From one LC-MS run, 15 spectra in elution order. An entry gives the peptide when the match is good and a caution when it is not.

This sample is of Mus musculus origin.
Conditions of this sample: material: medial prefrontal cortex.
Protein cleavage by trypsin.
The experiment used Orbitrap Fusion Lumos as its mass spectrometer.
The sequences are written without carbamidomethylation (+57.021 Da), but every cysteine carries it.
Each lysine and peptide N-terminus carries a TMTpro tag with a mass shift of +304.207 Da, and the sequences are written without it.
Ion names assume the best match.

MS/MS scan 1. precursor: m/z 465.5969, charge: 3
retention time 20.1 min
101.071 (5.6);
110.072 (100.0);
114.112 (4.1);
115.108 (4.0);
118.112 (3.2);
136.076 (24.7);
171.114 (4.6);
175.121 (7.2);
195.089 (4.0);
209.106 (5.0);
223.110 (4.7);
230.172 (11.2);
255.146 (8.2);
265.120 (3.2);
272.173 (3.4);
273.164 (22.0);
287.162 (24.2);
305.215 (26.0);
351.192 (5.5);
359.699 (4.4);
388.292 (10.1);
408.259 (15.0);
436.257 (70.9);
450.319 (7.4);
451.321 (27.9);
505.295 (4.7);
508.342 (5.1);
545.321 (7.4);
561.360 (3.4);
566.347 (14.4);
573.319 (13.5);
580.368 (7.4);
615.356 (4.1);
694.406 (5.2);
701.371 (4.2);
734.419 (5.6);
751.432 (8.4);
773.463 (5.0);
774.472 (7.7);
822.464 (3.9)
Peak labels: imm. H (110.07), b1 (436.26), y1 (451.32), cleaved tag (305.22), b2++ (287.16), a1 (408.26), y2 (566.35), b2 (573.32), y4 (751.43), a2 (545.32), imm. Q (101.07), b4++ (351.19), y3 (694.41), int HA (209.11), b4 (701.37), y5 (822.46)
Candidates, best first:
* MHAGQDK, probability 0.99
Mods: only the fixed ones
Order taken from the database: none

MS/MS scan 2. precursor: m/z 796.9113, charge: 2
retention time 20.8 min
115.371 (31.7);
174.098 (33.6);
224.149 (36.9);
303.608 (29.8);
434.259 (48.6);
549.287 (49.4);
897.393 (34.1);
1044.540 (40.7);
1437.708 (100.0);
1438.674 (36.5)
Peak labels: b2 (549.29), b1 (434.26), y7 (1044.54), b5 (897.39)
Candidates, best first:
* EDSCTASSK, probability 0.90
Mods: only the fixed ones
Order taken from the database: S3-T5, A6-K9

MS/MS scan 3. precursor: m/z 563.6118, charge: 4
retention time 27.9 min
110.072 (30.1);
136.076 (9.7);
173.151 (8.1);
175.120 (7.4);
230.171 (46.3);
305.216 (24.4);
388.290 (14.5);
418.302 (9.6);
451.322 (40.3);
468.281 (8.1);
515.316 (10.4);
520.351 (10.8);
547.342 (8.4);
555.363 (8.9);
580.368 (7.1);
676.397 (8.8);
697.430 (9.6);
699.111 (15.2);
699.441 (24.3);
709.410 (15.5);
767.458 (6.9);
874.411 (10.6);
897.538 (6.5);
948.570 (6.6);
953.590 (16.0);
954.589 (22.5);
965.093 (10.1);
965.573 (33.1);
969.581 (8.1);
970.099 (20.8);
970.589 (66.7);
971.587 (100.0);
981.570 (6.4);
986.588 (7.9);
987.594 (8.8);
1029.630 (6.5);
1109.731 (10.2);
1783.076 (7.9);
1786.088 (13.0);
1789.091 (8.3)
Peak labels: y1 (451.32), cleaved tag (305.22), b3++ (515.32), y4 (1109.73), imm. Y (136.08), y4++ (555.36), b6-NH3++ (676.40), b1 (468.28), b3 (1029.63)
Candidates, best first:
* YKELPEKK, probability 0.98
Mods: only the fixed ones
Order taken from the database: K2-E3, P5-K7

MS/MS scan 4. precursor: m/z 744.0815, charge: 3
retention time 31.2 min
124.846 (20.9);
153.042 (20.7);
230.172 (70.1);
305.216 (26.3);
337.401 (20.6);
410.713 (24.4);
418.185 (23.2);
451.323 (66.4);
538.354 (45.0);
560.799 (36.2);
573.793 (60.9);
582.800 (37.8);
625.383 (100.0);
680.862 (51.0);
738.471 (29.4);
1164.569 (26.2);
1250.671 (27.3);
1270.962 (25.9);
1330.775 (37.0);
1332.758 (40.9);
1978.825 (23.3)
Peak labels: y3 (625.38), y1 (451.32), b8-H2O++ (573.79), b10-H2O++ (680.86), y2 (538.35), b8++ (582.80), y4 (738.47), cleaved tag (305.22), b8 (1164.57), b4++ (410.71)
Candidates, best first:
* ERDDGSVTITNLSSK, probability 0.90
Mods: only the fixed ones
Order taken from the database: E1-D4, G5-T8, I9-N11

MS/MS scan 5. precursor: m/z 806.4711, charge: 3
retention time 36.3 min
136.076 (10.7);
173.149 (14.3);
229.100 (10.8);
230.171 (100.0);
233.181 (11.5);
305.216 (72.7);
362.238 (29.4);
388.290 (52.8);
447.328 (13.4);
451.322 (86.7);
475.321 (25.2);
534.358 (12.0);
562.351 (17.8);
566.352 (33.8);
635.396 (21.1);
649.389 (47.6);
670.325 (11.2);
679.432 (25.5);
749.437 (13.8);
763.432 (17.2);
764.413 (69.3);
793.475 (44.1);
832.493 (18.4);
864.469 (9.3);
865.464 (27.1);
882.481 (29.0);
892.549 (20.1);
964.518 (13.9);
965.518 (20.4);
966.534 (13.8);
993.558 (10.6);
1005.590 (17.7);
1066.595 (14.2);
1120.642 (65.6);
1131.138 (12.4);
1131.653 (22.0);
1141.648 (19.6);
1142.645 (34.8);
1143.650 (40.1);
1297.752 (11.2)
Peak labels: y1 (451.32), cleaved tag (305.22), b5 (764.41), y7 (1120.64), b4 (649.39), y4 (793.48), y2 (566.35), b1 (362.24), b6 (865.46), y3 (679.43), b2 (475.32), y5 (892.55), b3 (562.35), y6-H2O (1005.59), b9++ (763.43), a2 (447.33), a3 (534.36), int PMVNLD (670.33), b7 (1297.75), int PM (229.10)
Candidates, best first:
* GLSSDTKPMVNLDK, probability 0.99
Mods: only the fixed ones
Order taken from the database: P8-M9

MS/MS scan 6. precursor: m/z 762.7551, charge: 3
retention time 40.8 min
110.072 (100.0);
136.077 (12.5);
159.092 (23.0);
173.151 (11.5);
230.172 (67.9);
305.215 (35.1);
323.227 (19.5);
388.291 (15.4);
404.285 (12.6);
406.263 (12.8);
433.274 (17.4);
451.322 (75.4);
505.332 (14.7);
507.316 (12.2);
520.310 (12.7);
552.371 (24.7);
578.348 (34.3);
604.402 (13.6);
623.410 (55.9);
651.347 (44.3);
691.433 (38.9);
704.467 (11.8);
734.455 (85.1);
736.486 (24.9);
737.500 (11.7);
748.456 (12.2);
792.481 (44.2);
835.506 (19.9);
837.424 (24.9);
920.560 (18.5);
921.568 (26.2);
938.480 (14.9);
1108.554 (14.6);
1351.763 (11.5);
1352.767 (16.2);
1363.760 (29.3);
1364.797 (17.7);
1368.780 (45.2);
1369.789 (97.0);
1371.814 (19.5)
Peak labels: imm. H (110.07), y1 (451.32), y3 (623.41), b3 (651.35), cleaved tag (305.22), b4 (837.42), y4 (736.49), y2 (552.37), imm. W (159.09), b1 (433.27), b5 (938.48), b7-H2O (1108.55), b2 (520.31)
Candidates, best first:
* QSMWTSTISSHLATK, probability 0.99
Mods: only the fixed ones
Order taken from the database: S6-H11
Another precursor seems to contribute: TTALTPWK (2+), giving b2 (507.32), b3 (578.35), b4 (691.43), y3 (734.46), b5 (792.48), y4 (835.51)

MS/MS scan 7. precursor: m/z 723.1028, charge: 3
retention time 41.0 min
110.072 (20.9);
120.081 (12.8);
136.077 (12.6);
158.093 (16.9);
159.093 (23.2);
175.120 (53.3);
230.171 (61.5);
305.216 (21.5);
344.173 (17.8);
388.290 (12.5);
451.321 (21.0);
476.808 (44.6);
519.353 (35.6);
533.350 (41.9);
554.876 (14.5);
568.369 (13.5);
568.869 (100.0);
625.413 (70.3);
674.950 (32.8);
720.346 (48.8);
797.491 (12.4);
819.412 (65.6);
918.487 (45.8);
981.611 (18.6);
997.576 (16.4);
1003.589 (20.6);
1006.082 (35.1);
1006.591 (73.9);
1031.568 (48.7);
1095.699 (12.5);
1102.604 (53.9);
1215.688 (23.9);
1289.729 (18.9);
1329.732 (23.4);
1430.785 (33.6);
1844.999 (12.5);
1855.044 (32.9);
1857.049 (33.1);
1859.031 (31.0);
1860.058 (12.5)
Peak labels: b5++ (568.87), b6++ (625.41), y7 (819.41), y10 (1102.60), y1 (175.12), y6 (720.35), y9 (1031.57), y8 (918.49), b3++ (476.81), b4++ (533.35), y13 (1430.79), b7++ (674.95), y11 (1215.69), y12 (1329.73), imm. W (159.09), cleaved tag (305.22), y2-NH3 (344.17), y1-NH3 (158.09)
Candidates, best first:
* KTNLALVVGTNSWR, probability 0.99
Mods: only the fixed ones
Order taken from the database: G9-W13

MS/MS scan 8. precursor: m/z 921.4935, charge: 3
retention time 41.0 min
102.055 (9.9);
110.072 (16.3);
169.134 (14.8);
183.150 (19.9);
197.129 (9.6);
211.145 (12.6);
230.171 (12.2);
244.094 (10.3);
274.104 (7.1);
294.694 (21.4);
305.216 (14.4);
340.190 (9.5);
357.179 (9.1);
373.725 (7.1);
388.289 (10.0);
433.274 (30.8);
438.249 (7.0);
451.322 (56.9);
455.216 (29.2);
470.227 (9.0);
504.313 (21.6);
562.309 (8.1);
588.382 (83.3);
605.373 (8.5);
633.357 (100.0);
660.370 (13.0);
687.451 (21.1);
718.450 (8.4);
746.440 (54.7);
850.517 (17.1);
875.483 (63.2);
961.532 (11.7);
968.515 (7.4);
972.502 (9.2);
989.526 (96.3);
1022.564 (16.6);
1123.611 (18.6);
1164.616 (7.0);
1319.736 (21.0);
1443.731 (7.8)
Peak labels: b3 (633.36), b6 (989.53), y2 (588.38), b5 (875.48), y1 (451.32), b4 (746.44), b1 (433.27), int PLED (455.22), b2 (504.31), y2++ (294.69), y3 (687.45), y9 (1319.74), int PL-CO (183.15), y7 (1123.61), y4 (850.52), y6 (1022.56), imm. H (110.07), int PV-CO (169.13), cleaved tag (305.22), y9++ (660.37), int PL (211.15), a6 (961.53), int EN (244.09), imm. E (102.06), int PV (197.13), int PLE (340.19), b6-NH3 (972.50), int IEN (357.18), int PVTGD (470.23), a4 (718.45), y7++ (562.31), b10 (1443.73), int TGD (274.10)
Candidates, best first:
* QAEIENPLEDPVTGDYVHK, probability 0.99
Mods: only the fixed ones
Order taken from the database: P7-D10, P11-V12, G14-D15

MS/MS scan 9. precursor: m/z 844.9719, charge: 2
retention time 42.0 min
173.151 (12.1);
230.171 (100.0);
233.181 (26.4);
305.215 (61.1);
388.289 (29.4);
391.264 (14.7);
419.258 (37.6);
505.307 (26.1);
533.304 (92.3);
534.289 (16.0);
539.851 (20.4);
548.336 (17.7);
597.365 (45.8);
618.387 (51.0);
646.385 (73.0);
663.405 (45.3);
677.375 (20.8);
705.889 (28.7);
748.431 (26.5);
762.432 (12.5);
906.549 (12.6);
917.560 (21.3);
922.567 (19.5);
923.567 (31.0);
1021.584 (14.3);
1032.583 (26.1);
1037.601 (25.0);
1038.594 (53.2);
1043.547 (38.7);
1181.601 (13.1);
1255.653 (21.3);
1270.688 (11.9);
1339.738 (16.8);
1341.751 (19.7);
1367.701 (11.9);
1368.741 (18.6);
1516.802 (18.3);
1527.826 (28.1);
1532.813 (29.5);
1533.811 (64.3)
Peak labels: b2 (533.30), b3 (646.39), cleaved tag (305.22), a3 (618.39), b5++ (597.37), y6 (1043.55), b1 (419.26), b7++ (705.89), a2 (505.31), b6++ (677.38), b4++ (539.85), a1 (391.26), b8++ (762.43), y8 (1270.69)
Candidates, best first:
* NNLKDCGLF, probability 0.99
Mods: only the fixed ones
Order taken from the database: none

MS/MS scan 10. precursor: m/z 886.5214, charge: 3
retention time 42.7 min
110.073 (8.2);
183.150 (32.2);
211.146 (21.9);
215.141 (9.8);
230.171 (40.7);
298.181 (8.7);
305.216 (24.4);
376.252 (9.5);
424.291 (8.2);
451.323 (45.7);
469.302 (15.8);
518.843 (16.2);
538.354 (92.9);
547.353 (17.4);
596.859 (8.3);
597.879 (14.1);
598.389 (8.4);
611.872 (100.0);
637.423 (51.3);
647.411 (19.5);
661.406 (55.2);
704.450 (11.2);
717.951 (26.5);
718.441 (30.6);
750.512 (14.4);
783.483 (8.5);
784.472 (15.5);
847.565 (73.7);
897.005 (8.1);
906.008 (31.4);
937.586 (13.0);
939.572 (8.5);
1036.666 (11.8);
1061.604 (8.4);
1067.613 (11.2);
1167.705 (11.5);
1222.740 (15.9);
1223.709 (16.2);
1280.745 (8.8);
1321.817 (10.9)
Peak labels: b6++ (611.87), y2 (538.35), y5 (847.57), b7++ (661.41), y3 (637.42), y1 (451.32), int PL-CO (183.15), b11++ (906.01), b8++ (717.95), cleaved tag (305.22), int PL (211.15), b5++ (547.35), b4++ (518.84), b6 (1222.74), b3++ (469.30), y4 (750.51), b3 (937.59), b4 (1036.67), b7 (1321.82), b1 (376.25), y5++ (424.29), b11-H2O++ (897.01)
Candidates, best first:
* AKEVGEVLCTDPLVSK, probability 0.99
Mods: only the fixed ones
Order taken from the database: K2-E3, C9-D11

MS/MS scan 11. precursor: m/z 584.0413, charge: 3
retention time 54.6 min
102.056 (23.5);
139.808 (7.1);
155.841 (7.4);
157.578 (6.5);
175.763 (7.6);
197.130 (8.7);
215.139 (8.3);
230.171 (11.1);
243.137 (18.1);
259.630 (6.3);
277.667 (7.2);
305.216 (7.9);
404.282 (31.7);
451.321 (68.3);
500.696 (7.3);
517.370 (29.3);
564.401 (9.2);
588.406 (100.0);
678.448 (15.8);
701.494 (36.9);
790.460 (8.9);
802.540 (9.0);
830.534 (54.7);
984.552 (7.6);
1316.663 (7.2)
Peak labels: b3 (588.41), y1 (451.32), b5 (830.53), b4 (701.49), b1 (404.28), b2 (517.37), imm. E (102.06), int IE (243.14), y3 (678.45), y2 (564.40), a5 (802.54), y4-NH3 (790.46), int IE-CO (215.14), cleaved tag (305.22)
Candidates, best first:
* VLAIELENLK, probability 0.99
Mods: only the fixed ones
Order taken from the database: L6-E7

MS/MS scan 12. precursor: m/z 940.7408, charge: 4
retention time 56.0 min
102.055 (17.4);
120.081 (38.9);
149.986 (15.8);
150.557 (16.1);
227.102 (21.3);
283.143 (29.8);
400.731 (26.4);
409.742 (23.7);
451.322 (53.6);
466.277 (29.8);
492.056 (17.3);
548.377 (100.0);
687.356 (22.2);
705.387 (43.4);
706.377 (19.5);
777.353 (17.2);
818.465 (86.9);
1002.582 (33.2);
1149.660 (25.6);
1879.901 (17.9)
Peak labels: y2 (548.38), b5 (818.47), y1 (451.32), b4 (705.39), imm. F (120.08), b7 (1002.58), int PGQ (283.14), b8 (1149.66), b4-H2O (687.36), int PE (227.10), imm. E (102.06)
Candidates, best first:
* TPDSLIAFIPGQPSPIPEVSEESEEEEPK, probability 0.60
* other, probability 0.40

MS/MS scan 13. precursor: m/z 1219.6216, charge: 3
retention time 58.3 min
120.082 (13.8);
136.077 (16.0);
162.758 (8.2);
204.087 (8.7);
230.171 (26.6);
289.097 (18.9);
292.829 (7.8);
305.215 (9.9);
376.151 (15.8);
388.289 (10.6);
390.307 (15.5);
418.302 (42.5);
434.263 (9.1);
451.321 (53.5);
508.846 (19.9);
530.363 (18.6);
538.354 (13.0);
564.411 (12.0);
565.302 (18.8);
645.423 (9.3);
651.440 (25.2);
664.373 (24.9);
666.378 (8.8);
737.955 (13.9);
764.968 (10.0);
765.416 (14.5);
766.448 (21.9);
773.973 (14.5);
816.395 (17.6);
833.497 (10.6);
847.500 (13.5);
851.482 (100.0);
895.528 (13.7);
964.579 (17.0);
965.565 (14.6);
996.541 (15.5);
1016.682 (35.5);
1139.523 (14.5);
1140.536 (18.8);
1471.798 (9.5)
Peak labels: y5 (851.48), y1 (451.32), b3 (664.37), b8 13C (1140.54), b2 (565.30), y6 (964.58), imm. Y (136.08), b4 (765.42), b8 (1139.52), imm. F (120.08), y2 (538.35), cleaved tag (305.22), b1 (434.26)
Candidates, best first:
* EMVTGSDDYTNLVGAFVCQSTIIPSESK, probability 0.90
Mods: only the fixed ones
Order taken from the database: G5-D8, Y9-I22, P24-E26

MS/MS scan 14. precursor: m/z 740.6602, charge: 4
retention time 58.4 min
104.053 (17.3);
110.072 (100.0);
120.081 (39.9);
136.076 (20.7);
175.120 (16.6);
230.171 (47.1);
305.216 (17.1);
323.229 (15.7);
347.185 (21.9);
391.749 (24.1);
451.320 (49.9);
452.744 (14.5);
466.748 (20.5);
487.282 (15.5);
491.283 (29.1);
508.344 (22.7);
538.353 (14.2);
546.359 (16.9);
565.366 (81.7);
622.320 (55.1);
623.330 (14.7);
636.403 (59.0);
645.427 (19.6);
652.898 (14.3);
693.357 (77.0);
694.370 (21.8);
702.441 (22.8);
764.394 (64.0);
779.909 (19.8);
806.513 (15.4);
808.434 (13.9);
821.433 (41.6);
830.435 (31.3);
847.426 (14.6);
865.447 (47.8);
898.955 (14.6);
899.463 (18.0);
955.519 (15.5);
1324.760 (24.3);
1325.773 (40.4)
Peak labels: imm. H (110.07), y3 (565.37), b4 (693.36), b5 (764.39), y4 (636.40), b3 (622.32), y1 (451.32), b6 (865.45), b14-H2O++ (821.43), imm. F (120.08), b14++ (830.44), b2 (491.28), y2 (508.34), b13++ (779.91), b15++ 13C (899.46), imm. M (104.05), cleaved tag (305.22), b16++ (955.52), y6 (806.51), b6-H2O (847.43), b15++ (898.96)
Candidates, best first:
* GEMAATPAGFAHLTHLLMGLAGGK, probability 0.99
Mods: only the fixed ones
Order taken from the database: G1-E2, P7-L13, L17-M18, G19-L20

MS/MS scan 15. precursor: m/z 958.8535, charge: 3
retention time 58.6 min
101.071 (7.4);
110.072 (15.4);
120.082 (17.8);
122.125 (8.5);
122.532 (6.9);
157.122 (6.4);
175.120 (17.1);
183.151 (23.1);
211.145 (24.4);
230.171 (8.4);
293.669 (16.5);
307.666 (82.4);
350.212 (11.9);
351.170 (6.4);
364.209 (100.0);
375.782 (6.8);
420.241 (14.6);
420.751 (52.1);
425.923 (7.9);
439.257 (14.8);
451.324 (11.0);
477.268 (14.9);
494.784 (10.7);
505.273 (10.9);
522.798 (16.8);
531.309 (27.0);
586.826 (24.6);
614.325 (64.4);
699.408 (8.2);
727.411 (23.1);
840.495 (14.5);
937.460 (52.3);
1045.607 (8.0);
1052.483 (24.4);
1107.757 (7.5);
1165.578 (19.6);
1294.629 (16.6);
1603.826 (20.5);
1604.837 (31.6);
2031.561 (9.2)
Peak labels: b4++ (364.21), b3++ (307.67), b3 (614.33), y8 (937.46), b5++ (420.75), y14 13C (1604.84), b8++ (586.83), int PL (211.15), y9 (1052.48), int PL-CO (183.15), b4 (727.41), y14 (1603.83), y10 (1165.58), imm. F (120.08), y1 (175.12), b7++ (522.80), y11 (1294.63), imm. H (110.07), b2 (477.27), int PLVE (439.26), b1 (420.24), b5 (840.50), y4 (505.27), imm. Q (101.07)
Candidates, best first:
* DGHLLFGQVPLVEIDGMMLTQTR, probability 0.90
Mods: only the fixed ones
Order taken from the database: F6-G7, P10-V12, G16-L19, T20-T22